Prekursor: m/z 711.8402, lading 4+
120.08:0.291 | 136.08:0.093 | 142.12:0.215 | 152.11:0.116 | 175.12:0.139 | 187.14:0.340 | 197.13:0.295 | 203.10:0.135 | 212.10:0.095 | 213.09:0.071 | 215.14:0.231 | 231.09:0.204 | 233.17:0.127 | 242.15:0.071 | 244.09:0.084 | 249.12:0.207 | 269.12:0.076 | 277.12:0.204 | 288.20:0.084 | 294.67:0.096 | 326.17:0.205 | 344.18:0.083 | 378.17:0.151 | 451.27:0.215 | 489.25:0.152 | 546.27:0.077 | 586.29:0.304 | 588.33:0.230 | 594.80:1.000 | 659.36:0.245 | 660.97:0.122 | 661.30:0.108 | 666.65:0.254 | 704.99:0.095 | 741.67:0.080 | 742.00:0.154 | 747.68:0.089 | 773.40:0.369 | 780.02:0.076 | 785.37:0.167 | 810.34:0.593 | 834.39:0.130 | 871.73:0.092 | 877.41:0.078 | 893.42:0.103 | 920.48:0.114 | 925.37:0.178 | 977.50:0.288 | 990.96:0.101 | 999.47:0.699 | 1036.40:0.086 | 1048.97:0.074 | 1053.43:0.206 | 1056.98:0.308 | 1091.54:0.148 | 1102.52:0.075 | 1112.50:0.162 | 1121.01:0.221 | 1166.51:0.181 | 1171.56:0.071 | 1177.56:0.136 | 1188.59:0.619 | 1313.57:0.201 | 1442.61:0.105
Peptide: LTEFLQDPDRYYDPNGFNAHYLR
How sure: near certain
Modifications: none
Precursor mass error: +0.5 ppm
Matched intensity: 79%
Source protein: Galactosylceramide sulfotransferase (GAL3ST1, Q99999)
Location: 193-215
Neutral mass: 2843.332 Da
Assignments:
120.08:0.291 "Imm-F" | 136.08:0.093 "Imm-Y" | 142.12:0.215 "unknown" | 152.11:0.116 "unknown" | 175.12:0.139 "y1" | 187.14:0.340 "a2" | 197.13:0.295 "b2-H2O" | 203.10:0.135 "unknown" | 212.10:0.095 "internal-PN" | 213.09:0.071 "internal-DP" | 215.14:0.231 "b2" | 231.09:0.204 "unknown" | 233.17:0.127 "unknown" | 242.15:0.071 "internal-LQ" | 244.09:0.084 "internal-QD" | 249.12:0.207 "internal-EF-CO" | 269.12:0.076 "internal-PNG" | 277.12:0.204 "internal-EF" | 288.20:0.084 "y2" | 294.67:0.096 "y4++" | 326.17:0.205 "b3-H2O" | 344.18:0.083 "b3" | 378.17:0.151 "internal-TEF" | 451.27:0.215 "y3" | 489.25:0.152 "y8++" | 546.27:0.077 "y9++" | 586.29:0.304 "y10-NH3++" | 588.33:0.230 "y4" | 594.80:1.000 "y10++" | 659.36:0.245 "y5" | 660.97:0.122 "unknown" | 661.30:0.108 "unknown" | 666.65:0.254 "y16+++" | 704.99:0.095 "y17+++" | 741.67:0.080 "unknown" | 742.00:0.154 "unknown" | 747.68:0.089 "y18+++" | 773.40:0.369 "y6" | 780.02:0.076 "unknown" | 785.37:0.167 "y19+++" | 810.34:0.593 "internal-PDRYYD" | 834.39:0.130 "y20+++" | 871.73:0.092 "unknown" | 877.41:0.078 "b14++" | 893.42:0.103 "y14++" | 920.48:0.114 "y7" | 925.37:0.178 "unknown" | 977.50:0.288 "y8" | 990.96:0.101 "y16-NH3++" | 999.47:0.699 "y16++" | 1036.40:0.086 "unknown" | 1048.97:0.074 "unknown" | 1053.43:0.206 "unknown" | 1056.98:0.308 "y17++" | 1091.54:0.148 "y9" | 1102.52:0.075 "unknown" | 1112.50:0.162 "y18-NH3++" | 1121.01:0.221 "y18++" | 1166.51:0.181 "unknown" | 1171.56:0.071 "y10-NH3" | 1177.56:0.136 "y19++" | 1188.59:0.619 "y10" | 1313.57:0.201 "unknown" | 1442.61:0.105 "unknown"

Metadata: The origin of the sample is Homo sapiens. Digestion enzyme: trypsin. Note that fragmentation was by HCD.